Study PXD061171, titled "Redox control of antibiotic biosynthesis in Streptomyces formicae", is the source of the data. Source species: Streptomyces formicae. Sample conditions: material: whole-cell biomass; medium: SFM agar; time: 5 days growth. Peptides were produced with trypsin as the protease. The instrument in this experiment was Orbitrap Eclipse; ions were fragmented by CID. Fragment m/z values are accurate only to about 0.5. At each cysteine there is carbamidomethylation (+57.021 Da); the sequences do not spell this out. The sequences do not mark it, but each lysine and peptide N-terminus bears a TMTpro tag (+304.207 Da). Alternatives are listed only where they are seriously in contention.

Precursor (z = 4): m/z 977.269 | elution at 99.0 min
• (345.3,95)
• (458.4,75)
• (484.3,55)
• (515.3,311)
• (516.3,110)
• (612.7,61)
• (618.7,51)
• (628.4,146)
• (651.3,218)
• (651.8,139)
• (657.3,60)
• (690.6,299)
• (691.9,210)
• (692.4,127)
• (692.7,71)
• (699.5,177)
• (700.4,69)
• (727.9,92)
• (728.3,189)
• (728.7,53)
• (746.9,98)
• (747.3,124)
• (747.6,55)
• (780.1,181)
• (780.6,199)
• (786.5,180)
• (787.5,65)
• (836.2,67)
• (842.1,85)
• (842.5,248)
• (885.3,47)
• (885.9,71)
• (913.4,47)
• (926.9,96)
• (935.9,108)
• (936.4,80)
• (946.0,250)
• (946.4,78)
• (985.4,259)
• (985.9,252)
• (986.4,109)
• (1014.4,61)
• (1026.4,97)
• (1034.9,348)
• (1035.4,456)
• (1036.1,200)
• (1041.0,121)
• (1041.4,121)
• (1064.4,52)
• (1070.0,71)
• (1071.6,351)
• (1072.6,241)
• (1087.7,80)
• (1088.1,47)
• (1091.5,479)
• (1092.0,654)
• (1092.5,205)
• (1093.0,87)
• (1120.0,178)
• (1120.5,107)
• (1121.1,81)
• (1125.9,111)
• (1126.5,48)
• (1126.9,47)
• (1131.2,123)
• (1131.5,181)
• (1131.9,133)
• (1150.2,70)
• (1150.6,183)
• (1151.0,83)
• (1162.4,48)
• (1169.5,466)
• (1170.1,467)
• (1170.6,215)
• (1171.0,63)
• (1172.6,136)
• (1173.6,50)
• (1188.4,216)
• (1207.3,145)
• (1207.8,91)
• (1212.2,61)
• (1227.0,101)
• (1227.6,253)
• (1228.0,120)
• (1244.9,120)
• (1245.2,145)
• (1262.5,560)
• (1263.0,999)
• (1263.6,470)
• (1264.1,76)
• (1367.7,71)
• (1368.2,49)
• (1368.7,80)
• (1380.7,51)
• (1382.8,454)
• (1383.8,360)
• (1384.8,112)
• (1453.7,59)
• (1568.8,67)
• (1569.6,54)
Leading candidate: DDDKGDDAGGGGTTVVIGVDAPLTGDLSALGLGIR [very strong, 99%]
Monoisotopic mass: 3905.0515 Da
Matched intensity: 41%
Taxon: Streptomyces formicae
Residues whose order the peaks leave open: D1-T13, P22-L23, D26-L27, G33-R35
Fragment annotation: 345.3 -> y3, 458.4 -> y4, 515.3 -> y5, 628.4 -> y6, 699.5 -> y7, 786.5 -> y8, 1014.4 -> y10, 1071.6 -> y11, 1172.6 -> y12, 1382.8 -> y14, 691.9 -> y14^2+, 1453.7 -> y15, 1568.8 -> y16, 885.3 -> b13^2+, 935.9 -> b14^2+, 985.4 -> b15^2+, 1035.4 -> b16^2+, 1092.0 -> b17^2+, 1120.5 -> b18^2+, 1170.1 -> b19^2+, 1227.6 -> b20^2+, 1263.0 -> b21^2+, 1367.7 -> b23^2+, 516.3 -> y5 isotope, 700.4 -> y7 isotope, 787.5 -> y8 isotope, 1072.6 -> y11 isotope, 1173.6 -> y12 isotope, 1383.8 -> y14 isotope, 1569.6 -> y16 isotope